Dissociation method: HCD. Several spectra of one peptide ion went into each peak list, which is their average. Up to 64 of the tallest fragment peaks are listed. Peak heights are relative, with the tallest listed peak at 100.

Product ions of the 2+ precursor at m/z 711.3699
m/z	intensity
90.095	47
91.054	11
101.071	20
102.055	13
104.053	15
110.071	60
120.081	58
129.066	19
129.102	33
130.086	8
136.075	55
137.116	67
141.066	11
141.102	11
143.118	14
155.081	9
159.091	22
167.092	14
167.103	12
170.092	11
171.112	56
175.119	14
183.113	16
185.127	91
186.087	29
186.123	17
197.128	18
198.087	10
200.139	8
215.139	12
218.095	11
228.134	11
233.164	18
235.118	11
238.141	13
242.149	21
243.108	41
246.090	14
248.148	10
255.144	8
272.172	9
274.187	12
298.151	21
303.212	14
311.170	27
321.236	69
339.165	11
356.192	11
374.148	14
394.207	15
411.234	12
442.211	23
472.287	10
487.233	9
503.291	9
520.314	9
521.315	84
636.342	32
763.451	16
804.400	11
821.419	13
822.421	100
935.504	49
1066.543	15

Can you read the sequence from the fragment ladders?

Neutral precursor mass: 1420.725 Da, from m/z 711.3699 at charge 2+.

y-ion series, C-terminus onward, starting at 19.018 (water plus a proton):
y1 185.127: +166.109 = R(+10.01)
y2 321.236: +136.109 = K(+8.01)
y4 521.315: +200.079 = possibly A + E, or C + P
y5 636.342: +115.027 = D
y6 822.421: +186.079 = W
y7 935.504: +113.083 = L/I
y8 1066.543: +131.039 = M
From the final y ion to the full peptide (MH+): 355.19 = a stretch of undetermined residues

b ladder from the N-terminus, baseline proton = 1.007:
b2 171.112: +170.105 = possibly A + V, or G + L/I
b3 242.149: +71.037 = A
b4 356.192: +114.043 = N
b5 487.233: +131.041 = M

The steps fix <170.105>ANMLWD<200.079>K(+8.01)R(+10.01), where a mass stands for residues that they leave open. Each L may be isoleucine.

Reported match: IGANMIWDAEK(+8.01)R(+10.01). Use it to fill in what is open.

170.105 = IG (calculated 170.106)
200.079 = AE (calculated 200.080)
Total: 1420.725 Da calculated, 1420.725 Da from the precursor.

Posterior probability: 99%
Fragment ions: 185.13 is y1 +R(+10.01), 321.24 is y2 +K(+8.01), 521.32 is y4 +AE, 636.34 is y5 +D, 822.42 is y6 +W, 935.50 is y7 +I, 1066.54 is y8 +M, 171.11 is b2 +IG, 242.15 is b3 +A, 356.19 is b4 +N, 487.23 is b5 +M, 339.17 is b4-NH3, 143.12 is a2, 101.07 is GA-CO internal, 129.07 is GA internal, 186.09 is AN internal, 218.10 is NM-CO internal, 243.11 is GAN internal, 246.09 is NM internal, 374.15 is GANM internal, 102.06 is immonium E, 104.05 is immonium M, 159.09 is immonium W